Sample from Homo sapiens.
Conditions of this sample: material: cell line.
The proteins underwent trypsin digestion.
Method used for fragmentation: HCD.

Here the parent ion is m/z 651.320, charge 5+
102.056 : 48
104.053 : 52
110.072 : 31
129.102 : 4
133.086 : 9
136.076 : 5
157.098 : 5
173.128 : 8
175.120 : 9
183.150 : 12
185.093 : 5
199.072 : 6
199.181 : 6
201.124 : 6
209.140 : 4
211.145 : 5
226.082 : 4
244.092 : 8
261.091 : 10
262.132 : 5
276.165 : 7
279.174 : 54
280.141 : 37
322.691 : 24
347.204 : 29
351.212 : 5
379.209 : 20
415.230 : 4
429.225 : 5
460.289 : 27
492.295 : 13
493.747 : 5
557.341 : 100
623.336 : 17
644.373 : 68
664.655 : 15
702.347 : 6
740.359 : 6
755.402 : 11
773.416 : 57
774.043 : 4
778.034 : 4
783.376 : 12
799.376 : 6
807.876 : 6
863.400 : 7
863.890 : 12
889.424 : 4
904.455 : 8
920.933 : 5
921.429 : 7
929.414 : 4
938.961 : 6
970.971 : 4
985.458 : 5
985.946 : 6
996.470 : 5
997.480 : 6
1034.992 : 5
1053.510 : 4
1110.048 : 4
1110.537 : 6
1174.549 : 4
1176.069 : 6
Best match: AAHVLMPHESTVEHTHVDINEMESPLATR at M+1
Certainty: fairly high, 85%
Chemical formula: C138H219N41O46S2 | Calculated monoisotopic mass: 3250.5499 Da | Share of listed intensity explained: 84% | Organism: Homo sapiens | Observed mass: 3251.564 Da (M+1 peak) | Stretches of unproven order: A1-H3, P7-H8, S10-H16
Fragment annotation: 557.341 = y5, 644.373 = y6, 773.416 = y7, 279.174 = y5++, 104.053 = M immonium, 102.056 = E immonium, 280.141 = b3, 110.072 = H immonium, 347.204 = y3, 460.289 = y4, 322.691 = y6++, 379.209 = b4, 623.336 = b6, 664.655 = b18+++, 492.295 = b5, 183.150 = int. PL-CO, 783.376 = b21+++, 755.402 = y7-H2O, 261.091 = int. EM, 175.120 = y1, 904.455 = y8, 244.092 = int. NE, 173.128 = int. TV-CO, 276.165 = y2, 938.961 = b17++, 740.359 = b20+++, 201.124 = int. TV, 702.347 = b19+++, 211.145 = int. PL, 493.747 = b9++, 185.093 = int. SP, 429.225 = b8++, 262.132 = b3-H2O, 157.098 = int. SP-CO, 996.470 = b18++, 351.212 = a4, 226.082 = int. NE-H2O, 889.424 = b16++, 1110.048 = b20++